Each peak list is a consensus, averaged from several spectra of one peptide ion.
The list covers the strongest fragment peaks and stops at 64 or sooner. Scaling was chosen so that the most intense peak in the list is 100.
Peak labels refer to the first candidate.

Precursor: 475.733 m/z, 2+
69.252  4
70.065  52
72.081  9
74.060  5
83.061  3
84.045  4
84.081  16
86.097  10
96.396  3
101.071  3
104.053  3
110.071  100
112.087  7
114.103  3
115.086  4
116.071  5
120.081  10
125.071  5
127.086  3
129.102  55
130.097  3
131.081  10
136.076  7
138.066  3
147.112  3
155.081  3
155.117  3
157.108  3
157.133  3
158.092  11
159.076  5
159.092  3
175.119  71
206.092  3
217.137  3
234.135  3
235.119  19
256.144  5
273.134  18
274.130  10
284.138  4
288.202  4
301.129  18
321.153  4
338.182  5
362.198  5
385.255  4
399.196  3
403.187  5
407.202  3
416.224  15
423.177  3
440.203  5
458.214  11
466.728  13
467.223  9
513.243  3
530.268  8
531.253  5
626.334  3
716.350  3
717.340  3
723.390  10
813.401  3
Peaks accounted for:
70.065,imm(P)
110.071,imm(H)
112.087,imm(R-NH3)
127.086,internal-GP-CO
155.081,internal-GP
157.108,y1-H2O
158.092,y1-NH3
159.092,imm(W)
175.119,y1
235.119,b2
256.144,internal-PW-CO
273.134,internal-WN-CO
284.138,internal-PW
301.129,internal-WN
399.196,y4-NH3
403.187,b3-H2O
407.202,y7^2
416.224,y4
466.728,parent-H2O^2
467.223,parent-NH3^2
513.243,y5-NH3
530.268,y5
716.350,y6
813.401,y7
Suggested sequence: HPWNGPSR 99%
Calculated mass: 949.4518 Da; Order not shown by the fragments: G5-S7

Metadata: This sample is of Escherichia coli origin. Peptide fragmentation: HCD.